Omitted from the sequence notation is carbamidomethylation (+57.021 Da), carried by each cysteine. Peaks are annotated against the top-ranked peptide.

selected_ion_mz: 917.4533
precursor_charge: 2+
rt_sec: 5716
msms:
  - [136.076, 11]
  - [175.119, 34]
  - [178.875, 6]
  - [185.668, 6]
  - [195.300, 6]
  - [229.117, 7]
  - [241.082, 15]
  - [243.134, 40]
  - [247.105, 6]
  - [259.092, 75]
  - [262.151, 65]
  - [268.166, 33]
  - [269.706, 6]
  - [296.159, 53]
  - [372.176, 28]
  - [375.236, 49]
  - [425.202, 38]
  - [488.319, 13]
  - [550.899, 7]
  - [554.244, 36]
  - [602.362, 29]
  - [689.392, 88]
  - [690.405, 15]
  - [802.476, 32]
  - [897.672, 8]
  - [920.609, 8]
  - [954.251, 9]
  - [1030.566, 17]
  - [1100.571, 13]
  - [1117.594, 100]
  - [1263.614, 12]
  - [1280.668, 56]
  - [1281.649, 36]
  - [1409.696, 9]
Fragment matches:
mz,ion
175.119,y1
262.151,y2
375.236,y3
488.319,y4
602.362,y5
689.392,y6
802.476,y7
1030.566,y9
1117.594,y10
1280.668,y11
1409.696,y12
296.159,b3
425.202,b4
554.244,b5
1100.571,y10-NH3
1263.614,y11-NH3
268.166,a3
241.082,int EE-H2O
243.134,int IE
259.092,int EE
372.176,int IEE
136.076,Y immonium
690.405,y6+i
Shortlist:
#1 (-17.03)-QAIEEYSNNISNLLSR: very strong, 99%
Formula: C78H124N22O29 | Theoretical neutral mass: 1832.8905 Da | Error: +0.9 ppm | Bonds covered: 12 of 15 | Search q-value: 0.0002 | Order not shown by the fragments: Q1-I3

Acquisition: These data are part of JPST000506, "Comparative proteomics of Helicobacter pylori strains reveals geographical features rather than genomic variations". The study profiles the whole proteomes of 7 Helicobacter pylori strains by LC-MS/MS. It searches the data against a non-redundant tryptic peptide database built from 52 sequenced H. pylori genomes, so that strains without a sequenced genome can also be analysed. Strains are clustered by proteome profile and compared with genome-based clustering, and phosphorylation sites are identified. Recorded for this sample: organism: Helicobacter pylori. The proteins were cleaved with trypsin.